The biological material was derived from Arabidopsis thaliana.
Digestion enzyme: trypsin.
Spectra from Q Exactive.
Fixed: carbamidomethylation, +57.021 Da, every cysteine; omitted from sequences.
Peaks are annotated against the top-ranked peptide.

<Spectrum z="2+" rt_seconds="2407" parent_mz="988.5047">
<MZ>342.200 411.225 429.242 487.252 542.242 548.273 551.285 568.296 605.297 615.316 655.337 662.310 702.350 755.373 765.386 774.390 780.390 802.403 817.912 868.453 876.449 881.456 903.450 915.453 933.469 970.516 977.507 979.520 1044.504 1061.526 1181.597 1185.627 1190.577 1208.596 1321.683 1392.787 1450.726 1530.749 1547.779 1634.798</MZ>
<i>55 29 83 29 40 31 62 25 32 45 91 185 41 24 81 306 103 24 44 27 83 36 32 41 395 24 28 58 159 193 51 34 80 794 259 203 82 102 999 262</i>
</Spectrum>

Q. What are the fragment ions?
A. y5 at 548.27, y6 +N at 662.31, y8 +TI at 876.45, y9 +G at 933.47, y10 +Q at 1061.53, y11 +F at 1208.60, y12 +I at 1321.68, y13 +E at 1450.73, y14 +P at 1547.78, y14++ at 774.39, y15 +S at 1634.80, y15++ at 817.91, b3 +IDI at 342.20, b4 +S at 429.24, b6 +PE at 655.34, y9-H2O at 915.45, y10-NH3 at 1044.50, y11-H2O at 1190.58, y14-NH3 at 1530.75, y14-H2O++ at 765.39, b4-H2O at 411.23, parent-H2O++ at 979.52, internal PEIFQ at 615.32

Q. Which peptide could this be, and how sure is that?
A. IDISPEIFQGTINQESGK 0.99

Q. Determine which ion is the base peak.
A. m/z 1547.779: y14, the last 14 residues (PEIFQGTINQESGK), charge 1+.

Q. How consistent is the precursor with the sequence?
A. Calculated m/z: 988.5022; error: +2.5 ppm.

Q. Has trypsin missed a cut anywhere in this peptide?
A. No site was missed.

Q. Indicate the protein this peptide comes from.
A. Uncharacterized protein (At5g62140, A0A654GDA3), residues 131 to 148; it is shared, with other genes numbering 3.